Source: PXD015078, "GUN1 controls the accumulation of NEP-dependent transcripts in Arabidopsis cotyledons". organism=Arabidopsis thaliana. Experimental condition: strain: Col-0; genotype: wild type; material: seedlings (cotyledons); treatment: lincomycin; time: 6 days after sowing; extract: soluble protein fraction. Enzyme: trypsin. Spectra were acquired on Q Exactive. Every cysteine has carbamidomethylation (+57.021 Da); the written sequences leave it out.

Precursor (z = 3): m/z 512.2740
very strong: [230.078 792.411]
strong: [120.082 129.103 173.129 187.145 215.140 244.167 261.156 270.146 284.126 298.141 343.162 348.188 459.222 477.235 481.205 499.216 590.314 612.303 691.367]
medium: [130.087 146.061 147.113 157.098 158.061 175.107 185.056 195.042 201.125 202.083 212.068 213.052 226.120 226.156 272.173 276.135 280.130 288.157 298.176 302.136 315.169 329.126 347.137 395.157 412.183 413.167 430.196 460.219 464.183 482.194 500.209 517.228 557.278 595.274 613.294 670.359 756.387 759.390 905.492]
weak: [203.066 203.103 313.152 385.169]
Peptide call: DNISSIITTIESNK (confidence 0.99)
Calculated monoisotopic mass: 1533.7886 Da | Intensity explained: 67% | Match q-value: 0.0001 | Protein: Eukaryotic translation initiation factor 3 subunit M (F14P3.15, Q8W4A0) | Organism: Arabidopsis thaliana | Residues the ladder does not order: D1-N2
Peak labels: {"y1-18": 129.103, "y1-17": 130.087, "y1": 147.113, "int. IS-28": 173.129, "int. TT-28": 175.107, "int. IT-28": 187.145, "int. IS": 201.125, "a2": 202.083, "int. TT": 203.103, "b2-18": 212.068, "b2-17": 213.052, "int. IT": 215.140, "b2": 230.078, "y2": 261.156, "int. ISS-18": 270.146, "int. ISS": 288.157, "a3": 315.169, "b3": 343.162, "y3": 348.188, "b4-18": 412.183, "b4-17": 413.167, "b4": 430.196, "y4-18": 459.222, "y4": 477.235, "b5-18": 499.216, "b5": 517.228, "y5": 590.314, "b6-18": 612.303, "y6": 691.367, "y7": 792.411, "y8": 905.492}